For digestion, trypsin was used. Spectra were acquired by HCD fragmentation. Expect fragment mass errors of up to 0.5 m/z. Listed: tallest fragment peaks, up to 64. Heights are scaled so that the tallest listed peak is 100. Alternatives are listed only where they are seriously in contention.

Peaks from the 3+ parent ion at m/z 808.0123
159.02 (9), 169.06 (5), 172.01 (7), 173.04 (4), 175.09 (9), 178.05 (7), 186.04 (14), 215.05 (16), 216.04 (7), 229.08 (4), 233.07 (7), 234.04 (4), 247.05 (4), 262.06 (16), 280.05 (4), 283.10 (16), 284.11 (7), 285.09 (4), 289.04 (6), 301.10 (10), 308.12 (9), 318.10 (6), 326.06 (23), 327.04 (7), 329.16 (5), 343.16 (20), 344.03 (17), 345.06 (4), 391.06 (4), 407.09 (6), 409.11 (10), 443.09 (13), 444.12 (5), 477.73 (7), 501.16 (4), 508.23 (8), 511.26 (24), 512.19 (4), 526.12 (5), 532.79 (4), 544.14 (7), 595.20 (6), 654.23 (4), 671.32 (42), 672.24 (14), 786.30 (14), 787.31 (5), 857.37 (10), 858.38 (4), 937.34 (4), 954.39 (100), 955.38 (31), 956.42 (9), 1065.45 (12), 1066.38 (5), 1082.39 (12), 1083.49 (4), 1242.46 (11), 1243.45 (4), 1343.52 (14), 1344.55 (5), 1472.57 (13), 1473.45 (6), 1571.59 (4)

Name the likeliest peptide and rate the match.
(carb)-DGQVTC(cam)FVETC(cam)QPADC(cam)PAPAR
Estimated probability: 85%
Alternative assignments: -

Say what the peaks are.
159.02 → b1
172.01 → y3²⁺
175.09 → y1
216.04 → b2
229.08 → y2-NH3
326.06 → b3-H2O
343.16 → y3
443.09 → b4
444.12 → b4 M+1
477.73 → y9²⁺
511.26 → y5
512.19 → y5 M+1
526.12 → b5-H2O
532.79 → y10-H2O²⁺
544.14 → b5
654.23 → y6-NH3
671.32 → y6
786.30 → y7
787.31 → y7 M+1
857.37 → y8
858.38 → y8 M+1
937.34 → y9-NH3
954.39 → y9
955.38 → y9 M+1
1065.45 → y10-NH3
1066.38 → y10-NH3 M+1
1082.39 → y10
1083.49 → y10 M+1
1242.46 → y11
1243.45 → y11 M+1
1343.52 → y12
1344.55 → y12 M+1
1472.57 → y13
1473.45 → y13 M+1
1571.59 → y14

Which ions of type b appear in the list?
b1, b2, b4 and b5.

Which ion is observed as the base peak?
The signal at m/z 954.39 corresponds to y9, namely the last 9 residues (PADCPAPAR), charge 1+.

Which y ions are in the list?
y1, y3, y5, y6, y7, y8, y9, y10, y11, y12, y13 and y14.

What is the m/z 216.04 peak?
m/z 216.04 is identified as b2, representing the first 2 residues (DG), charge 1+.